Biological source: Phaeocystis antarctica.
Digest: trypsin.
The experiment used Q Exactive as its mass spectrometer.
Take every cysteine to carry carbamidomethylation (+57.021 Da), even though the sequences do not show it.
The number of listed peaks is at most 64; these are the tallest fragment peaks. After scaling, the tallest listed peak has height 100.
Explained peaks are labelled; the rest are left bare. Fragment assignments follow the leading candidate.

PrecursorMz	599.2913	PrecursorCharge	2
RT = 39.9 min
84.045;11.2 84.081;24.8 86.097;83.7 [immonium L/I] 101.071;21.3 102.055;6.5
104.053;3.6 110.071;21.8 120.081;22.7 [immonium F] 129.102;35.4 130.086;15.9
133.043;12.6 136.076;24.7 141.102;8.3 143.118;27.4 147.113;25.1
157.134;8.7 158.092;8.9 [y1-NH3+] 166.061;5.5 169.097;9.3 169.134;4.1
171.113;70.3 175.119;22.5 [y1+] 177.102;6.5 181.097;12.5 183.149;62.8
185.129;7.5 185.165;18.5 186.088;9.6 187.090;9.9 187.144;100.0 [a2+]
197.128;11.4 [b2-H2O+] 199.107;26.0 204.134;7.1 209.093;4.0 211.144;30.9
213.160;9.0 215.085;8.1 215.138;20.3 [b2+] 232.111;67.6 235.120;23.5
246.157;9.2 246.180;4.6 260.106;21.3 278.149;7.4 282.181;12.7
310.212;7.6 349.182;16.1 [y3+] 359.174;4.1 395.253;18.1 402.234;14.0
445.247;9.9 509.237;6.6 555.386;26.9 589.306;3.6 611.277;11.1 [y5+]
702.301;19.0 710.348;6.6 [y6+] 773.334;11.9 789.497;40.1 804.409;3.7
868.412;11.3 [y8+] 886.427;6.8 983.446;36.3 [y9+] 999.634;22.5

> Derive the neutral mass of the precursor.
Computed: 1196.568 Da. Method: (m/z − 1.00728) × 2.

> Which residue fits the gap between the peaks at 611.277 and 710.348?
The gap is 99.071, which matches valine (V), residue mass 99.068.

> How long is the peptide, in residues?
A total of 11 residues.

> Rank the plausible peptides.
1. TIDGTVFDSSR (confidence 99%)

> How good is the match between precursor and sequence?
Theoretical m/z = 599.2909, thus error = +0.6 ppm.

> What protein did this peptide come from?
peptidylprolyl isomerase (PANT1444_LOCUS13682, A0A7S0HTQ4), residues 80 to 90.

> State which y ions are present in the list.
y1, y3, y5, y6, y8 and y9.